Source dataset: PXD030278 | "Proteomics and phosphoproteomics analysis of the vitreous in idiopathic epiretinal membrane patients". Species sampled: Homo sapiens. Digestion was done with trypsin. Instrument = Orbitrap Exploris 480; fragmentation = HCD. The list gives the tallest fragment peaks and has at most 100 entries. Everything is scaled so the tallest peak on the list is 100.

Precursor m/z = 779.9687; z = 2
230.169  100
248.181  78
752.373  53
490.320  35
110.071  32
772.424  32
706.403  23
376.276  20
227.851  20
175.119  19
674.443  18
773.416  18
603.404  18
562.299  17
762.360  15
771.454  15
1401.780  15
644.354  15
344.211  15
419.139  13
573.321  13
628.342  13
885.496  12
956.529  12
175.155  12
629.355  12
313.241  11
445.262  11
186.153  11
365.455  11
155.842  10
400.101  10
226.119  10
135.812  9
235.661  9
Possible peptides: {"[TMT6plex]-NTQAQIAIGGK[TMT6plex]": "almost certain, 99%"}
Chemical formula: C62[13C]8H121N17[15N]2O20; Calculated mass: 1557.9244 Da; Precursor mass error: -1.0 ppm; Explained intensity: 43%; Backbone bonds with an ion: 9 of 10; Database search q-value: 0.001; Protein: Neurexin-3 (NRXN3, Q9Y4C0); Residues: 1213-1223; Species: Homo sapiens; Termini: one end was not made by the enzyme
Fragment ions: 230.169 tag ion, 490.320 y3, 772.424 b5, 376.276 y1, 674.443 y5, 603.404 y4, 771.454 precursor-NH3++, 644.354 b4, 344.211 b1, 573.321 b3, 885.496 b6, 956.529 b7, 445.262 b2